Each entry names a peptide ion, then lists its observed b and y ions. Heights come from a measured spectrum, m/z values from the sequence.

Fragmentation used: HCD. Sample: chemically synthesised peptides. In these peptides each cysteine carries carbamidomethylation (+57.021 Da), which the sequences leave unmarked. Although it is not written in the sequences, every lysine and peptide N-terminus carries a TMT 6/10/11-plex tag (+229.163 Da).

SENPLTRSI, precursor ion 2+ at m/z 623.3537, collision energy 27
929.5051;6 y8
871.4723;9 b6
800.4625;28 y7
770.4246;25 b5
686.4196;23 y6
560.2878;62 b3
557.8063;42 b8²⁺
514.2903;100 b7²⁺
476.2827;5 y4
446.2448;44 b2
375.2350;5 y3
317.2022;14 b1
219.1339;14 y2
132.1019;5 y1

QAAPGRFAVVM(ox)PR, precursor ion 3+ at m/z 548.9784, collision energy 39
1127.6523;3 b9
1028.5839;1 b8
835.4495;6 y7
735.9081;1 b12²⁺
688.3810;10 y6
687.3817;10 b11²⁺
654.3773;10 b5
644.3531;6 y12²⁺
617.3439;9 y5
613.8640;75 b10²⁺
608.8346;3 y11²⁺
597.3558;3 b4
573.3160;4 y10²⁺
564.3298;64 b9²⁺
518.2755;10 y4
514.7956;24 b8²⁺
500.3030;100 b3
479.2770;6 b7²⁺
429.2659;49 b2
419.2071;3 y3
405.7428;43 b6²⁺
358.2288;33 b1
272.1717;22 y2
175.1190;18 y1
120.0811;30 imm. F

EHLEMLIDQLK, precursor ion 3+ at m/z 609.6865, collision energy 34
982.5229;5 b6
958.6135;1 y6
869.4388;8 b5
845.5294;6 y5
738.3984;8 b4
732.4453;20 y4
617.4184;11 y3
609.3558;4 b3
605.8206;6 b8²⁺
548.3071;2 b7²⁺
496.2717;10 b2
491.7651;21 b6²⁺
489.3598;20 y2
435.2231;95 b5²⁺
376.2757;38 y1
369.7028;100 b4²⁺
359.2128;2 b1
305.1815;7 b3²⁺
248.6395;2 b2²⁺